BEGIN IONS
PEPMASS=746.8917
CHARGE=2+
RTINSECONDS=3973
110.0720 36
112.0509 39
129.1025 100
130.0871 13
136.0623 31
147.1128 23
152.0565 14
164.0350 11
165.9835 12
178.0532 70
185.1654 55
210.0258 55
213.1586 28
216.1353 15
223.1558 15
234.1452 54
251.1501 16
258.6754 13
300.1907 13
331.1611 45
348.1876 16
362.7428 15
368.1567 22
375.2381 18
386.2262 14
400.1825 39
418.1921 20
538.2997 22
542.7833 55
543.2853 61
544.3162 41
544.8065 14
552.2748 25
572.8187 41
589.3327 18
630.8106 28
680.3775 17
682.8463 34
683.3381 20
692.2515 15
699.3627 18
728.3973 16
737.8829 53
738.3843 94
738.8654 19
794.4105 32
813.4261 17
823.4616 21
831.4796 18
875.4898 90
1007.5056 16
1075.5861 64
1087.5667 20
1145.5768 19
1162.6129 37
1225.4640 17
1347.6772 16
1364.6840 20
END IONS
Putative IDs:
#1 KSDSPALNKGFNSK - 0.99
PTMs: none | Calculated monoisotopic mass: 1491.7682 Da | Error: +0.5 ppm | Explained intensity: 48% | Bonds covered: 10 of 13 | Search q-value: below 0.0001 | Protein's organism: Staphylococcus aureus | Order taken from the database: P5-L7, G10-F11
What each peak is: 129.1025 = y_1-H2O+ | 738.3843 = precursor-NH3++ | 1075.5861 = y_10+ | 234.1452 = y_2+ | 737.8829 = precursor-H2O++ | 331.1611 = b_3+ | 572.8187 = y_11-H2O++ | 400.1825 = b_4-H2O+ | 1162.6129 = y_11+ | 682.8463 = y_13++ | 794.4105 = y_7+ | 630.8106 = y_12-NH3++ | 552.2748 = y_5+ | 147.1128 = y_1+ | 538.2997 = y_10++ | 418.1921 = b_4+ | 1364.6840 = y_13+ | 1145.5768 = b_11+ | 699.3627 = b_7+ | 680.3775 = y_6+ | 813.4261 = b_8+ | 1347.6772 = y_13-NH3+ | 348.1876 = y_3+ | 216.1353 = b_2+ | 130.0871 = y_1-NH3+

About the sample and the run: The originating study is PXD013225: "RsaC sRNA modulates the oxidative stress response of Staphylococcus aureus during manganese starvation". The sample was taken from Staphylococcus aureus. The study examines how the atypical small RNA RsaC of Staphylococcus aureus controls the oxidative stress response, manganese import and nutritional immunity. Label-free proteomics compared cytoplasmic proteins of tested strains grown for 6 h in BHI or in manganese-depleted (chelex-treated) BHI with or without added MnCl2. Conditions of this sample: material: cytoplasmic proteins; method: label-free nanoLC-MS/MS. Digestion was done with trypsin.